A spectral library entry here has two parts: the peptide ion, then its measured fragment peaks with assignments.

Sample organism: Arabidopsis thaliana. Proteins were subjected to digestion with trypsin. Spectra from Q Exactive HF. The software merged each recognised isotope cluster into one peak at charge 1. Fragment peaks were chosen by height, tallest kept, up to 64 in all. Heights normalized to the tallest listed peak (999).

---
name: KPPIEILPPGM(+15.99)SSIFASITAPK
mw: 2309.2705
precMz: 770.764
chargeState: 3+
ions:
  - [175.119, 113]
  - [207.112, 57]
  - [226.155, 56, "b2"]
  - [227.176, 79, "int IL"]
  - [235.108, 57]
  - [244.165, 234, "y2"]
  - [246.156, 164]
  - [252.135, 83, "int PPG"]
  - [315.202, 81, "y3"]
  - [327.075, 69]
  - [345.085, 178]
  - [399.169, 124, "int PPGM(+15.99)"]
  - [416.250, 85, "y4"]
  - [432.235, 206]
  - [446.149, 81]
  - [447.133, 74]
  - [464.159, 66]
  - [474.141, 116]
  - [492.153, 90]
  - [501.269, 120]
  - [533.282, 329]
  - [537.213, 58]
  - [539.305, 78]
  - [550.325, 64, "int PPIEI"]
  - [555.215, 54]
  - [572.304, 67]
  - [616.365, 134, "y6"]
  - [620.213, 48]
  - [632.347, 50]
  - [646.366, 91]
  - [658.329, 53]
  - [663.409, 135, "int PPIEIL"]
  - [678.420, 193, "b6"]
  - [687.405, 220, "y7"]
  - [711.871, 50, "y14 2+"]
  - [763.506, 78, "a7"]
  - [791.502, 999, "b7"]
  - [806.397, 189]
  - [834.473, 587, "y8"]
  - [866.491, 89]
  - [888.574, 52]
  - [921.424, 451]
  - [947.560, 177, "y9"]
  - [950.481, 62]
  - [976.543, 64]
  - [979.548, 46]
  - [1031.469, 52]
  - [1032.457, 101]
  - [1034.592, 83, "y10"]
  - [1042.635, 240, "b10"]
  - [1049.483, 222]
  - [1079.557, 55]
  - [1121.620, 168, "y11"]
  - [1189.664, 112, "b11"]
  - [1215.614, 282]
  - [1258.679, 52, "b12-H2O"]
  - [1327.697, 98]
  - [1345.716, 139, "b13-H2O"]
  - [1363.720, 84, "b13"]
  - [1422.742, 60, "y14"]
  - [1455.786, 263, "y15-CH4SO"]
  - [1519.780, 789, "y15"]
  - [1541.796, 144]
  - [2308.146, 111]
Est. probability: 99%